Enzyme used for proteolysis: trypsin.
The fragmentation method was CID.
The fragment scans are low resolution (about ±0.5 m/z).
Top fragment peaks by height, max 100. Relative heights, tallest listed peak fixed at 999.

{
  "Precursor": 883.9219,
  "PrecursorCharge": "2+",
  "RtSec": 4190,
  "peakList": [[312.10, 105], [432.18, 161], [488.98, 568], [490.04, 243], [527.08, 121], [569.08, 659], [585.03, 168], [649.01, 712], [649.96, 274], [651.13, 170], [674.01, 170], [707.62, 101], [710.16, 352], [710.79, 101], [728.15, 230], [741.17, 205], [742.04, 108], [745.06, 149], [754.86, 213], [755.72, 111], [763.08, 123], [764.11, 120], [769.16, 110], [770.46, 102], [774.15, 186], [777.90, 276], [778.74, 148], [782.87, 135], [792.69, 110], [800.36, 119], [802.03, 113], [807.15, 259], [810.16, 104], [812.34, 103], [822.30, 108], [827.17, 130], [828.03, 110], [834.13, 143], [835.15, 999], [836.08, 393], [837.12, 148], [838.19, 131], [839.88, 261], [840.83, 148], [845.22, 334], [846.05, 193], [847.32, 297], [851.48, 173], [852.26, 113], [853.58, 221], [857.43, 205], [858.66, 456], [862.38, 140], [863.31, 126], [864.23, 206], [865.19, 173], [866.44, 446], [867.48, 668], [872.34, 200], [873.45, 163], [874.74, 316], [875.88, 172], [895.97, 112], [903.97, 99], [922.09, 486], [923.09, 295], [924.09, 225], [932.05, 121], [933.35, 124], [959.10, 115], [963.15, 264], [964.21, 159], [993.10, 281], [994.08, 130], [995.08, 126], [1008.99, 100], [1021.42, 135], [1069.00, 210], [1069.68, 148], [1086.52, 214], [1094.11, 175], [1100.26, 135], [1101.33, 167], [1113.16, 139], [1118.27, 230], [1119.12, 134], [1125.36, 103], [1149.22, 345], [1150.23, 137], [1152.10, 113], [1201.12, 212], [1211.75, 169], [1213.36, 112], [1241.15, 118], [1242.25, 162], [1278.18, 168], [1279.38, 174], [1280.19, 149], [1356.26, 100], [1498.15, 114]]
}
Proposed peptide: LVVVDFTASWC[Carbamidomethyl]GPC[Carbamidomethyl]R
Estimated probability: 0.99
Other possibilities: nothing close
Elemental formula: C78H119N21O22S2 | Calculated monoisotopic mass: 1765.8280 Da | Precursor mass error: +0.7 ppm | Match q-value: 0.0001 | Neutral mass: 1765.829 Da
Ions assigned: 488.98 [y4], 649.01 [y5], 835.15 [y6], 922.09 [y7], 993.10 [y8], 1094.11 [y9], 1241.15 [y10], 1356.26 [y11], 728.15 [y12^2], 312.10 [b3], 774.15 [b7], 845.22 [b8], 1118.27 [b10], 827.17 [y14^2 or b8-H2O], 874.74 [prec-H2O^2], 490.04 [y4 iso1], 649.96 [y5 iso1], 836.08 [y6 iso1], 846.05 [b8 iso1], 923.09 [y7 iso1], 994.08 [y8 iso1], 1119.12 [b10 iso1]